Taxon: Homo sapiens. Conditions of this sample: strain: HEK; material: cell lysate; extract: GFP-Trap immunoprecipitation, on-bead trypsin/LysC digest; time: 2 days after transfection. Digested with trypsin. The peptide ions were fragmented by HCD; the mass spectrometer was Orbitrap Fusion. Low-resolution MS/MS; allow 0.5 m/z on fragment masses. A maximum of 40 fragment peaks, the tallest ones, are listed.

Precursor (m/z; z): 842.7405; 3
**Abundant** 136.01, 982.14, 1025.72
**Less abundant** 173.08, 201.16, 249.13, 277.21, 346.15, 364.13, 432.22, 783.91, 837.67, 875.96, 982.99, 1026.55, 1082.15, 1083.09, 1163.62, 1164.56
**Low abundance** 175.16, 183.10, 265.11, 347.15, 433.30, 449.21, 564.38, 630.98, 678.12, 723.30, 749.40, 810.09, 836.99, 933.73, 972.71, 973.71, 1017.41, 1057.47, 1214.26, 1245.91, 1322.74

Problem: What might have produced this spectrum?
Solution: VTYLSPDAIEDTESQKAMDKER
Confidence: 99%

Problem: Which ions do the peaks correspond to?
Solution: imm Y at 136.01, a2 at 173.08, y1 at 175.16, b2-H2O at 183.10, b2 at 201.16, b3-H2O at 346.15, b3 at 364.13, y3 at 432.22, a4 at 449.21, b5 at 564.38, y6 at 749.40, y13 2+ at 783.91, y21 3+ at 810.09, prec-H2O 3+ at 836.99, y15 2+ at 875.96, y16 2+ at 933.73, y17 2+ at 982.14, y18 2+ at 1025.72, y19 2+ at 1082.15, y20 2+ at 1163.62, y21 2+ at 1214.26, y11 at 1322.74

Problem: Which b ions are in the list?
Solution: b2, b3 and b5.

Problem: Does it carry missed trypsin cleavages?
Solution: Uncut after K16 and K20; total 2.

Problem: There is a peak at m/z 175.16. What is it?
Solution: The peak at m/z 175.16 is assigned to y1, which represents the last residue (R), charge 1+.

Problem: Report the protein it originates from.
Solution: Secretion-regulating guanine nucleotide exchange factor (SERGEF, Q9UGK8), residues 414 to 435.